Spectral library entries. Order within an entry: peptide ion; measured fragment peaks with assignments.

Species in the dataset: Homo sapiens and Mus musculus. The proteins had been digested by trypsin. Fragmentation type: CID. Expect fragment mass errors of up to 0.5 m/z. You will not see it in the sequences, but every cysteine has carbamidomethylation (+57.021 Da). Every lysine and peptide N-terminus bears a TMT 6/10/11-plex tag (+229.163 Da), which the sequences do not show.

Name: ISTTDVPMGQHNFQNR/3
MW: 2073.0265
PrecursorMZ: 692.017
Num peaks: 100
230.25 4
303.45 2
331.16 3
343.22 3 b1
375.36 4
376.15 50
376.95 3
408.16 8 y6++
414.17 3
463.40 4
472.04 4
489.18 8
492.48 2
500.62 7
501.40 3
504.47 4
505.19 10
506.34 2
521.02 2
525.51 3
555.63 5
557.80 3
564.04 8 y4
589.50 3
597.13 3
605.35 5
606.25 25
607.51 2
614.79 56 y10++
615.81 3
621.22 4
628.99 3
632.31 2 b4
647.32 2
649.69 3
651.84 2
655.96 20 y11-NH3++
658.72 3
659.87 26
661.10 3
663.25 3
664.37 100 y11++
665.83 6
669.93 6
670.90 5
673.46 4
674.57 8
675.75 4
676.57 2
677.28 3
678.30 14 y5
679.46 6 y5 isotope
680.80 58
682.73 5
683.45 3
686.15 12 precursor-H2O+++
717.65 3
719.62 2
726.74 31
734.90 6
735.95 2
746.22 3
747.32 73 b5
748.47 19 b5 isotope
756.45 6
762.38 3
768.67 3
777.16 21
785.60 2
806.24 2
815.28 13 y6
816.41 4 y6 isotope
828.06 3
829.47 4
832.13 2
832.88 54
840.74 5
841.83 33
846.30 34 b6
847.39 13 b6 isotope
850.37 2
866.46 3
894.14 8
895.22 3
896.59 2
943.31 2
950.20 4
950.97 2
960.18 4
1000.25 6 y8
1001.20 5 y8 isotope
1007.34 2
1040.40 7
1041.59 2
1074.35 4 b8
1131.24 4
1225.52 2
1228.32 9 y10
1229.18 3 y10 isotope
1259.39 4 b10
Posterior probability: 99%

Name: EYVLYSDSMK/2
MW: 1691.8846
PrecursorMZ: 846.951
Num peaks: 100
331.89 3
359.01 16 b1
360.04 5 b1 isotope
376.22 22 y1
471.23 3
494.11 6 a2
507.18 9 y2
522.15 24 b2
523.13 6 b2 isotope
576.18 4 y3-H2O
593.03 12
594.19 100 y3
595.35 15 y3 isotope
620.31 5
621.16 50 b3
622.10 11 b3 isotope
706.39 3
709.27 19 y4
710.22 4 y4 isotope
717.73 3
731.76 9
732.66 3
734.41 49 b4
737.07 3
752.58 4
755.69 3
758.44 3
760.28 3
768.40 5
774.39 4
781.44 3
783.41 4
787.44 6
796.43 43 y5
797.77 5
808.48 3
810.70 7
813.92 3
814.74 15
815.45 29
816.78 3
823.96 4
825.43 4
826.56 4
828.58 9
832.22 6
833.32 3
835.25 11
836.48 4
837.45 8
838.30 17
839.19 3
864.47 3
868.78 3
869.55 5
874.79 3
884.73 3
897.39 25 b5
898.36 11 b5 isotope
904.81 3
908.29 3
915.14 3
916.60 3
917.45 4
942.20 4
959.29 46 y6
960.39 10 y6 isotope
968.78 3
984.45 4 b6
985.54 4
997.07 4
1002.32 3
1009.59 3
1046.03 3
1071.23 3
1072.40 35 y7
1073.35 22 y7 isotope
1074.59 4
1077.93 3
1098.53 4
1099.33 66 b7
1100.59 31
1171.41 17 y8
1172.59 8 y8 isotope
1186.25 6
1187.43 4
1299.35 5
1317.28 4
1318.32 3
1334.41 13 y9
1335.48 11 y9 isotope
1463.25 4
1464.42 4
1517.13 4
1534.18 10
1535.22 22
1536.20 13
1537.24 11
1538.23 8
1539.14 8
Posterior probability: 99%